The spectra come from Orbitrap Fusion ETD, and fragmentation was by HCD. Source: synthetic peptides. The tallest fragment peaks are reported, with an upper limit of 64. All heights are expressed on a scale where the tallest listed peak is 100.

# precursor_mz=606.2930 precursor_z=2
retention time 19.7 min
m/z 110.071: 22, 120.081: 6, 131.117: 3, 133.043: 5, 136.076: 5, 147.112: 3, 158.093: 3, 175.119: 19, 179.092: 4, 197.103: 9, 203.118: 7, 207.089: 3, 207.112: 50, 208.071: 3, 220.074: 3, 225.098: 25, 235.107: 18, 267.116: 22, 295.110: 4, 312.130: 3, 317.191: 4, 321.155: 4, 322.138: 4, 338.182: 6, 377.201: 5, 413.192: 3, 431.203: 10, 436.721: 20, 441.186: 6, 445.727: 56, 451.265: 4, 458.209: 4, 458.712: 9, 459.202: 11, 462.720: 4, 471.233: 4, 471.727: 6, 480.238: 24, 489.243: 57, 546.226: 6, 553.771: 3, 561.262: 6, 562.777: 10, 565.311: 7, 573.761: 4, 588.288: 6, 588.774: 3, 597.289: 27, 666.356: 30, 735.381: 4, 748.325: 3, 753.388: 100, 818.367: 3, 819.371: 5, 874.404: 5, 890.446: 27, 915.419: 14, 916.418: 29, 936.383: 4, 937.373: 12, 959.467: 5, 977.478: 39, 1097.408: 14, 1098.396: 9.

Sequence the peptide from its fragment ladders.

Precursor record: m/z 606.2930 | charge 2+ | neutral mass 1210.571 Da.

y series, C-terminal end first, starting from the mass of water plus a proton (19.018):
y1 175.119: +156.101 = R
y2 338.182: +163.063 = Y
y3 451.265: +113.083 = L/I
y4 565.311: +114.046 = N
y5 666.356: +101.045 = T
y6 753.388: +87.032 = S
y7 890.446: +137.058 = H
y8 977.478: +87.032 = S
Delta (MH+ - last y): 234.10 = a gap that could be A + Y, or F + S, or H + P

The b ladder begins at 1.007 (a proton) and is read from the N-terminus:
b2 235.107: +234.100 = a gap that could be A + Y, or F + S, or H + P
b3 322.138: +87.031 = S
b4 459.202: +137.064 = H
b5 546.226: +87.024 = S
b ion 874.404: +328.178 = a stretch that the mass alone does not identify
The gap from the last b ion to the whole peptide (MH+, less water) is 319.16, which corresponds to a gap that could be R + Y

Combined: (234.100 Da)SHSTNLYR. These steps give only the mass of each gap. Leu and Ile weigh the same, so both are written L.

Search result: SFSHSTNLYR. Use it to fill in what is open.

234.100: SF, 234.100 by calculation
Total: 1210.573 Da calculated, 1210.571 Da from the precursor.

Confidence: 99%
Peak labels: Imm-H 110.071, Imm-F 120.081, Imm-Y 136.076, y1-NH3 158.093, y1 175.119, int SH-CO 197.103, int SH-H2O 207.089, a2 207.112, int SH 225.098, b2 235.107, int SHS 312.130, y2-NH3 321.155, b3 322.138, y2 338.182, y6++ 377.201, a4 431.203, y7-H2O++ 436.721, b4-H2O 441.186, y7++ 445.727, y3 451.265, b4 459.202, y8-H2O++ 480.238, y8++ 489.243, b5 546.226, y9-H2O++ 553.771, y9++ 562.777, y4 565.311, p-H2O++ 597.289, y5 666.356, y6-H2O 735.381, y6 753.388, b8 874.404, y7 890.446, y8-H2O 959.467, y8 977.478